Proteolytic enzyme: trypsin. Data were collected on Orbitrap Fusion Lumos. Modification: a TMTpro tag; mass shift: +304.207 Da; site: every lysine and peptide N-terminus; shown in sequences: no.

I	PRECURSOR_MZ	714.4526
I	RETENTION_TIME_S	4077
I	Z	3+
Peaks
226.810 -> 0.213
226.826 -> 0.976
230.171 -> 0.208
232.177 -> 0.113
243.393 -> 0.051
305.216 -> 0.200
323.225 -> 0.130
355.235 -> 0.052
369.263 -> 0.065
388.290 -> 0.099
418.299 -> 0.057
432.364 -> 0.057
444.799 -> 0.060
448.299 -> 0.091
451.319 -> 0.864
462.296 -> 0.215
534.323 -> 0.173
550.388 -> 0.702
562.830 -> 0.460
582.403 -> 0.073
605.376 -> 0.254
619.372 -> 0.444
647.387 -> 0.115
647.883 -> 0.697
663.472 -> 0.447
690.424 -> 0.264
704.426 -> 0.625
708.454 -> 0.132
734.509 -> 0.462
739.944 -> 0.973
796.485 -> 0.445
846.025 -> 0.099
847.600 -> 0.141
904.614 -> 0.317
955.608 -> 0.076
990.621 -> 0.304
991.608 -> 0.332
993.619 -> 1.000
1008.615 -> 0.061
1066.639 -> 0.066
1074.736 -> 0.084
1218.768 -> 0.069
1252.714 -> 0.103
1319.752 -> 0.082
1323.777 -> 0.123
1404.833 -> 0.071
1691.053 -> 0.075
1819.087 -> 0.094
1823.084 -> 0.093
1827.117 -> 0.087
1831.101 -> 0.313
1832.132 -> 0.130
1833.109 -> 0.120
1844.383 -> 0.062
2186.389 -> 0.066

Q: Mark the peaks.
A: 305.216 = intact tag, 355.235 = internal-IGLA, 369.263 = b1^2, 451.319 = y1, 462.296 = b3^2, 534.323 = b5^2, 550.388 = y2, 562.830 = b6^2, 619.372 = b7^2, 647.883 = b8^2, 663.472 = y3, 704.426 = b9^2, 708.454 = parent-18^3, 734.509 = y4, 739.944 = b10^2, 796.485 = b11^2, 846.025 = b12^2, 847.600 = y5, 904.614 = y6, 1218.768 = y10, 1404.833 = y12

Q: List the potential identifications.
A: KGEGSGIGLAIVK
Posterior probability: 0.99
Also possible: -

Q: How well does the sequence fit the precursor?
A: That is an error of -1.9 ppm, since the calculated m/z is 714.4540.

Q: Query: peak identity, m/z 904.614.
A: You are looking at y6 at m/z 904.614, which corresponds to the last 6 residues (GLAIVK), charge 1+.